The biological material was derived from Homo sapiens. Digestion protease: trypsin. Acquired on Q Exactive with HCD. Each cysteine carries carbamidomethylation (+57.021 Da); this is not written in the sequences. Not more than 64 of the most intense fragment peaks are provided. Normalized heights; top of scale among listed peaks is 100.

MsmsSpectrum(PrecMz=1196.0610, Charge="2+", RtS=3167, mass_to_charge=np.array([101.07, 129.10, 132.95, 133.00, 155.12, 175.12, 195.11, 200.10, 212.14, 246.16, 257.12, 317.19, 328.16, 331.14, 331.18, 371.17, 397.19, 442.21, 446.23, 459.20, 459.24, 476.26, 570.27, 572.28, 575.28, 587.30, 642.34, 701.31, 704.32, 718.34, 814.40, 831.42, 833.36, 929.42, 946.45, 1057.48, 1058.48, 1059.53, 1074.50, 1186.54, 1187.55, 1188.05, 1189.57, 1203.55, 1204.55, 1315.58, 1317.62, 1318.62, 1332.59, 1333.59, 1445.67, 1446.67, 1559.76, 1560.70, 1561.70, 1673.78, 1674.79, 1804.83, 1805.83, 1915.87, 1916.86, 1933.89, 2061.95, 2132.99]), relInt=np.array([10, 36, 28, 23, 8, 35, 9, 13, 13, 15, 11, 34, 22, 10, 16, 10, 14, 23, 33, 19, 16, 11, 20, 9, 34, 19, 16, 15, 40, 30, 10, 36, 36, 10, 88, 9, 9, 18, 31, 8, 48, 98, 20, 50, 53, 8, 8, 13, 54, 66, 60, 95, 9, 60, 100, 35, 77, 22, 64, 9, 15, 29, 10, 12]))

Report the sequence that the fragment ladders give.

Charge 2+ and m/z 1196.0610 put the neutral mass of the precursor at 2390.107 Da.

The y-ion series, read from the C-terminus, with a start of 19.018 (water plus a proton):
y1 175.12: +156.10 = R
y2 246.16: +71.04 = A
y3 317.19: +71.03 = A
y4 446.23: +129.04 = E
y5 575.28: +129.05 = E
y6 704.32: +129.04 = E
y7 833.36: +129.04 = E
y9 1074.50: +241.14 = a gap, perhaps L/I + Q
y10 1203.55: +129.05 = E
y11 1332.59: +129.04 = E
y13 1560.70: +228.11 = a gap, perhaps D + L/I, or E + V, or M + P
y14 1673.78: +113.08 = L/I
y15 1804.83: +131.05 = M
Remainder from the last y ion to MH+: 586.28 = a gap (residues unknown)

b series, read from the N-terminus, beginning at a proton (1.007):
b(n) 331.18: +330.17 = a gap (residues unknown)
b(n) 459.24: +128.06 = Q
b(n) 587.30: +128.06 = Q
b(n) 718.34: +131.04 = M
b(n) 831.42: +113.08 = L/I
b(n) 946.45: +115.03 = D
b(n) 1059.53: +113.08 = L/I
b(n) 1317.62: +258.09 = possibly E + E
b(n) 1445.67: +128.05 = Q

Across the two ladders, b 1445.67 to the complement of y 833.36: 113.09 = L/I

What the steps support is [gap 330.17]QQMLDLEEQLEEEEAAR; they leave the rest open. L = Leu or Ile.

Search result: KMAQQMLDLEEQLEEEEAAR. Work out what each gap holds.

KMA weighs 330.173, for the gap of 330.17.
Calculated mass 2390.109 Da; observed 2390.107 Da.

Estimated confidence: very high
Marked peaks:
- Q immonium, 101.07
- y1+, 175.12
- internal AQ, 200.10
- y2+, 246.16
- internal QQ, 257.12
- y3+, 317.19
- internal AQQ, 328.16
- internal MAQ, 331.14
- b3+, 331.18
- b4-NH3+, 442.21
- y4+, 446.23
- internal MAQQ, 459.20
- b4+, 459.24
- b5-NH3+, 570.27
- y5+, 575.28
- b5+, 587.30
- b6-NH3+, 701.31
- y6+, 704.32
- b6+, 718.34
- b7-NH3+, 814.40
- b7+, 831.42
- y7+, 833.36
- b8-NH3+, 929.42
- b8+, 946.45
- y9-NH3+, 1057.48
- y9-NH3+ iso1, 1058.48
- b9+, 1059.53
- y9+, 1074.50
- prec-NH3++, 1187.55
- prec-NH3++ iso1, 1188.05
- y10+, 1203.55
- y10+ iso1, 1204.55
- b11+, 1317.62
- b11+ iso1, 1318.62
- y11+, 1332.59
- y11+ iso1, 1333.59
- b12+, 1445.67
- b12+ iso1, 1446.67
- y13+, 1560.70
- y13+ iso1, 1561.70
- y14+, 1673.78
- y15+, 1804.83
- y16-NH3+, 1915.87
- y16-NH3+ iso1, 1916.86